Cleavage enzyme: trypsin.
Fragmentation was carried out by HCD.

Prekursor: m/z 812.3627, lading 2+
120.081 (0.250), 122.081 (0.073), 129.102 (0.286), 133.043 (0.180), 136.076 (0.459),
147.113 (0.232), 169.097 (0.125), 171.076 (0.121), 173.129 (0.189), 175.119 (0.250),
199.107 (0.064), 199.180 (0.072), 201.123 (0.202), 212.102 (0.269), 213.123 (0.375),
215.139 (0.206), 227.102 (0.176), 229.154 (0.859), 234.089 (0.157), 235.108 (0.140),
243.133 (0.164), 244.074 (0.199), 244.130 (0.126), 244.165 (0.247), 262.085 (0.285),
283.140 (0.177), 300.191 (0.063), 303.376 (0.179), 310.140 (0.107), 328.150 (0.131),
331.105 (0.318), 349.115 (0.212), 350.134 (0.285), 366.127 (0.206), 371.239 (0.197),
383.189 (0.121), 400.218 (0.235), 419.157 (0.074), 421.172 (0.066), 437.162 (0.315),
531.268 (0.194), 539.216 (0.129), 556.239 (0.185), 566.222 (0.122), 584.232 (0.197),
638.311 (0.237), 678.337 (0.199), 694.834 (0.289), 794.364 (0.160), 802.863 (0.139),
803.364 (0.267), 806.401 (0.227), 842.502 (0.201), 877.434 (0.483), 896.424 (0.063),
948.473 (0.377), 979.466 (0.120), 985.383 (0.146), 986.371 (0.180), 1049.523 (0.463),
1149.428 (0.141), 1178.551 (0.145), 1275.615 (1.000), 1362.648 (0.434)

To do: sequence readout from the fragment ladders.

The precursor at m/z 812.3627 with charge 2+ has a neutral mass of 1622.711 Da.

The y-ion series, read from the C-terminus, with a start of 19.018 (water plus a proton):
y1 175.119: +156.101 = R
y3 371.239: +196.120 = possibly P + V (order not shown)
y4 531.268: +160.029 = C(+57.02)
y5 678.337: +147.069 = F
y6 806.401: +128.064 = Q
y7 877.434: +71.033 = A
y8 948.473: +71.039 = A
y9 1049.523: +101.050 = T
y10 1178.551: +129.028 = E
y11 1275.615: +97.064 = P
y12 1362.648: +87.033 = S
What is left from the last y ion to MH+: 261.07 = possibly C(+57.02) + T, or M(+15.99) + N (order not shown)

Series: b; read from: N-terminus; start: a proton (1.007):
b2 262.085: +261.078 = possibly C(+57.02) + T, or M(+15.99) + N (order not shown)
b3 349.115: +87.030 = S

Result: <gap 261.078>SPETAAQFC(cam)<gap 196.120>R, incomplete where a mass is shown.

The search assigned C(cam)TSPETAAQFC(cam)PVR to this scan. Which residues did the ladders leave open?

- C(cam)T: calculated 261.078, observed 261.078
- PV: calculated 196.121, observed 196.120
Peptide mass: 1622.718 Da (calculated).

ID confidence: 99%
Fragment assignments:
ion	m/z
immonium F	120.081
a1+	133.043
y1+	175.119
int(PE-CO)	199.107
int(PE)	227.102
a2+	234.089
b2-H2O+	244.074
int(TAA)	244.130
b2+	262.085
int(PET-H2O)	310.140
int(PET)	328.150
b3-H2O+	331.105
b3+	349.115
y3+	371.239
y4+	531.268
y11++	638.311
y5+	678.337
precursor-H2O++	803.364
y6+	806.401
y7+	877.434
y8+	948.473
y9+	1049.523
y10+	1178.551
y11+	1275.615
y12+	1362.648